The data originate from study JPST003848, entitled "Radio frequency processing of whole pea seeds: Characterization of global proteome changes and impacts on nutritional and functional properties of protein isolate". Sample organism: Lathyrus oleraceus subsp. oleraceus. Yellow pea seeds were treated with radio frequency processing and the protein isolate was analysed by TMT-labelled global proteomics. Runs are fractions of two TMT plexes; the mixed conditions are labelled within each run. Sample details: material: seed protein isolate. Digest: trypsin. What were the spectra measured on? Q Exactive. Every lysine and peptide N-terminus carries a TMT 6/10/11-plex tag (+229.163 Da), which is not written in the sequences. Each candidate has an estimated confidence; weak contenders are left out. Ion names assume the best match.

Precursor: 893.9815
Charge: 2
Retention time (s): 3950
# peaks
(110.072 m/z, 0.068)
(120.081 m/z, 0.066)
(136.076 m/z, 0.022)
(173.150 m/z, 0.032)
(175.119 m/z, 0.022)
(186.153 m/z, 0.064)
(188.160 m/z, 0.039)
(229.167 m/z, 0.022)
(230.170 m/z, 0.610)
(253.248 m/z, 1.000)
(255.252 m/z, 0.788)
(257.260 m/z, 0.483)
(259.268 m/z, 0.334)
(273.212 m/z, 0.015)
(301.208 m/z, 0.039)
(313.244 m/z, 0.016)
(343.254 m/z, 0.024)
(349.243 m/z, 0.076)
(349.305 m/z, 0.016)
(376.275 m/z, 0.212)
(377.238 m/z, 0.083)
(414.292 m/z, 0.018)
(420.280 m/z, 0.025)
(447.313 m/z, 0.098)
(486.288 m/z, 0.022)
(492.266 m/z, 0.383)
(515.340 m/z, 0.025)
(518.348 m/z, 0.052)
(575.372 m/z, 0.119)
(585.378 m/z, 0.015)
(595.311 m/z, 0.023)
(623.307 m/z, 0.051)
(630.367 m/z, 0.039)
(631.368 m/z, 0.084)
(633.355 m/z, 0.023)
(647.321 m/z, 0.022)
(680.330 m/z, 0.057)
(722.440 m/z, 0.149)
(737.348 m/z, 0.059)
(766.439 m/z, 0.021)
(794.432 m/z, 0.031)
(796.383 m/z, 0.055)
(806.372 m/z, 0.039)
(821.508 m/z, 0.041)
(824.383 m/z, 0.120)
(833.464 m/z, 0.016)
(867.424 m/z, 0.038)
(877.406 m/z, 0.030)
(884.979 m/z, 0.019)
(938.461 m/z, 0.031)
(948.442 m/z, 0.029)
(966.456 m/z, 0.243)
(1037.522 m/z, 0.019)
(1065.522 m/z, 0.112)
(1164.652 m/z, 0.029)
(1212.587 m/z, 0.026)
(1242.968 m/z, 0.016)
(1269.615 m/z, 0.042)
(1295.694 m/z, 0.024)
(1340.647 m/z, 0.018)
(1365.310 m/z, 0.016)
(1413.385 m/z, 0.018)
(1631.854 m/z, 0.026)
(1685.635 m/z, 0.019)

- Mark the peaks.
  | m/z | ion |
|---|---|
| 120.081 | Imm-F |
| 230.170 | intact tag |
| 349.243 | a_1 |
| 376.275 | y_1 |
| 377.238 | b_1 |
| 447.313 | y_2 |
| 492.266 | b_2 |
| 518.348 | y_3 |
| 575.372 | y_4 |
| 595.311 | a_3 |
| 623.307 | b_3 |
| 680.330 | b_4 |
| 722.440 | y_5 |
| 737.348 | b_5 |
| 796.383 | a_6 |
| 806.372 | b_6-18 |
| 821.508 | y_6 |
| 824.383 | b_6 |
| 877.406 | b_7-18 |
| 884.979 | precursor-18(2+) |
| 938.461 | a_8 |
| 948.442 | b_8-18 |
| 966.456 | b_8 |
| 1037.522 | a_9 |
| 1065.522 | b_9 |
| 1164.652 | y_11 |
| 1212.587 | b_10 |
| 1269.615 | b_11 |
| 1295.694 | y_12 |
| 1340.647 | b_12 |

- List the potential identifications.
  FDMGGSAAVFGAAK, confident

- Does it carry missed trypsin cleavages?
  No site was missed.